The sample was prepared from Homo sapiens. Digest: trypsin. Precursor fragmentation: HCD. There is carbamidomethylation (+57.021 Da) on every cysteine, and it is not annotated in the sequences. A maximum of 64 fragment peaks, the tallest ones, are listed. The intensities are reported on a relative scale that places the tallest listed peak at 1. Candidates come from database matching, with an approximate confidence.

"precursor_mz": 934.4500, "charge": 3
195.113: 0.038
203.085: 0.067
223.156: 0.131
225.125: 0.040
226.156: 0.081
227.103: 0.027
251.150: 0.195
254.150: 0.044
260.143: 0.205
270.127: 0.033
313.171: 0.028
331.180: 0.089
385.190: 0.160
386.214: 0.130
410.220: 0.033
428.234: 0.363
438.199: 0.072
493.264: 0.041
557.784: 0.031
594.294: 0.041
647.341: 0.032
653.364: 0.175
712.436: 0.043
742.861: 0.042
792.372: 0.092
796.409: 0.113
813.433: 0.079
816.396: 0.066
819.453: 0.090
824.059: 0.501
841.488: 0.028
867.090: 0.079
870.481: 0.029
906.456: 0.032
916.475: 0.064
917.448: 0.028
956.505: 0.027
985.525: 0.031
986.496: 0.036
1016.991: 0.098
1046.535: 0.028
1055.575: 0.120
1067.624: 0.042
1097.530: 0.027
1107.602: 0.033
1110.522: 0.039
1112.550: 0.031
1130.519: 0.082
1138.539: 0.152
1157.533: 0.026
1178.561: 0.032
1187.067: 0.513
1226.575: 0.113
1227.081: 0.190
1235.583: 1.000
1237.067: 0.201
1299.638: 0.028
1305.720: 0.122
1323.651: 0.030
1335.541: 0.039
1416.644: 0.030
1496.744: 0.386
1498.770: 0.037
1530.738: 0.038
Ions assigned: 386.214 [y3], 813.433 [y7], 985.525 [y9], 493.264 [y9^2], 557.784 [y10^2], 742.861 [y14^2], 816.396 [y15^2], 1016.991 [y19^2], 1138.539 [y22^2], 1187.067 [y23^2], 1235.583 [y24^2], 824.059 [y24^3], 1299.638 [y25^2], 203.085 [b2], 331.180 [b3], 428.234 [b4], 796.409 [y7-NH3], 1097.530 [y10-NH3], 1226.575 [y11-NH3], 1323.651 [y12-NH3], 1178.561 [y23-NH3^2], 1227.081 [y24-NH3^2], 313.171 [b3-H2O], 410.220 [b4-H2O], 195.113 [internal PP], 226.156 [internal KP], 227.103 [internal PE], 260.143 [internal MK], 438.199 [internal PPGGE]
Candidate: AMKPPGGESSNLFGSPEEATPSSRPNR as its M+1 isotope, fairly high
Calculated mass: 2799.3246 Da | Matched intensity: 61% | Protein's organism: Homo sapiens | Stretches of unproven order: A1-M2, G6-E8, S9-L12, G14-E17, A19-T20, P21-R24, P25-R27